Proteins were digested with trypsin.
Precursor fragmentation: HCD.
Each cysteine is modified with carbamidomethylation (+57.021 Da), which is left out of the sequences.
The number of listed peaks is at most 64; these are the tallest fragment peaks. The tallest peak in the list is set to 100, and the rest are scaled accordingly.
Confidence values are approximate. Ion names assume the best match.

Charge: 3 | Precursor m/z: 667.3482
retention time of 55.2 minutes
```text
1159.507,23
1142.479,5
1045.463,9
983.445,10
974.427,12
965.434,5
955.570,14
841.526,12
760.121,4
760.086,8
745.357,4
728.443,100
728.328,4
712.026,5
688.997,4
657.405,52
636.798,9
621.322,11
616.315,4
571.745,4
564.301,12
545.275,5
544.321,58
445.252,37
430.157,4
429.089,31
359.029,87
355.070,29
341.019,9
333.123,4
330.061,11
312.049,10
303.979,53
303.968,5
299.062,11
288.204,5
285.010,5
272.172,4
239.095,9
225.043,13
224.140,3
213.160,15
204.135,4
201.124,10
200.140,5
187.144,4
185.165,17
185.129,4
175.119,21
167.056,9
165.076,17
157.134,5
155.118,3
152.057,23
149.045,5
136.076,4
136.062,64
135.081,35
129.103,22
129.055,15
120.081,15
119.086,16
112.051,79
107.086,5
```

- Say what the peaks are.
  y1 = 175.12, y4 = 445.25, y5 = 544.32, y6 = 657.41, y7 = 728.44, y8 = 841.53, y9 = 955.57, b2 = 213.16, b5 = 545.28, b6 = 616.32, b7 = 745.36, b9 = 974.43, b10 = 1045.46, b11 = 1159.51, b7-NH3 = 728.33, b11-NH3 = 1142.48, a2 = 185.17, int(NM(+15.99)A) = 333.12, int(AEND) = 430.16

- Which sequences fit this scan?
  VLNM(+15.99)AAENDANIAIVGNVR, confident, 99%

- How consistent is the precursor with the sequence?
  Taking 667.3458 as the calculated m/z, the error equals +3.5 ppm.

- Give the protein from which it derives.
  Neurexin-1 (Nrxn1, Q9CS84), residues 1314 to 1332.

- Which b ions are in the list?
  b2, b5, b6, b7, b9, b10 and b11.

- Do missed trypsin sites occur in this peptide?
  No site was missed.